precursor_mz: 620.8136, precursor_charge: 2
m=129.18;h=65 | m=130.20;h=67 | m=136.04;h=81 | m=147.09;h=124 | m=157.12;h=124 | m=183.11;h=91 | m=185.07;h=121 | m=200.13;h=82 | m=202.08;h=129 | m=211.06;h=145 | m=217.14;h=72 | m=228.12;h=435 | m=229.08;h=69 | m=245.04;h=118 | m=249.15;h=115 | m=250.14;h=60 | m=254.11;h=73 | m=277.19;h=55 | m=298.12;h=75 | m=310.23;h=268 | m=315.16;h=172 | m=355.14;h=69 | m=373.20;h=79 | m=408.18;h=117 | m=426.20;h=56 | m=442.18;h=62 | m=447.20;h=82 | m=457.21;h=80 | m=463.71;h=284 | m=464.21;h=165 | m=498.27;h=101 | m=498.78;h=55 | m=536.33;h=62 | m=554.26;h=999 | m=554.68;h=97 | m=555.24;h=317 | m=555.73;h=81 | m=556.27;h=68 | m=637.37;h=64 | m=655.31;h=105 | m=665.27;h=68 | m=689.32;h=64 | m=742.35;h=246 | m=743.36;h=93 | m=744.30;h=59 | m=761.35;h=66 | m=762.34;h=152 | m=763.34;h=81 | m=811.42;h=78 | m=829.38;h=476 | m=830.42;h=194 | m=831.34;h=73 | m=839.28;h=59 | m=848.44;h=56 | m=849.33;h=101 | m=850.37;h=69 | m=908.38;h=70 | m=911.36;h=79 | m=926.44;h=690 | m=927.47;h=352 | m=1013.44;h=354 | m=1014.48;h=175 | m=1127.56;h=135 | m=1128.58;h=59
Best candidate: INSPSSTPFYK [99%]
Modified residues: none; Theoretical neutral mass: 1239.6136 Da; Precursor error: -0.7 ppm; Source protein: Succinylglutamate desuccinylase/aspartoacylase (Tery_3439, Q10YZ2); Residues: 150-160
Annotation: 129.18 (y1-H2O), 130.20 (y1-NH3), 136.04 (imm(Y)), 147.09 (y1), 200.13 (a2), 211.06 (b2-NH3), 228.12 (b2), 298.12 (b3-NH3), 310.23 (y2), 315.16 (b3), 457.21 (y3), 463.71 (y8++), 498.27 (y9-H2O++), 536.33 (y4-H2O), 554.26 (y4), 637.37 (y5-H2O), 655.31 (y5), 742.35 (y6), 743.36 (y6 M+1), 811.42 (y7-H2O), 829.38 (y7), 830.42 (y7 M+1), 908.38 (y8-H2O), 926.44 (y8), 927.47 (y8 M+1), 1013.44 (y9), 1014.48 (y9 M+1), 1127.56 (y10), 1128.58 (y10 M+1)

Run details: The sample derives from Trichodesmium erythraeum IMS101. Sample conditions: strain: IMS101. Enzyme: trypsin. What were the spectra measured on? Orbitrap Fusion. Fragments were measured at unit resolution, so match them within 0.5 m/z.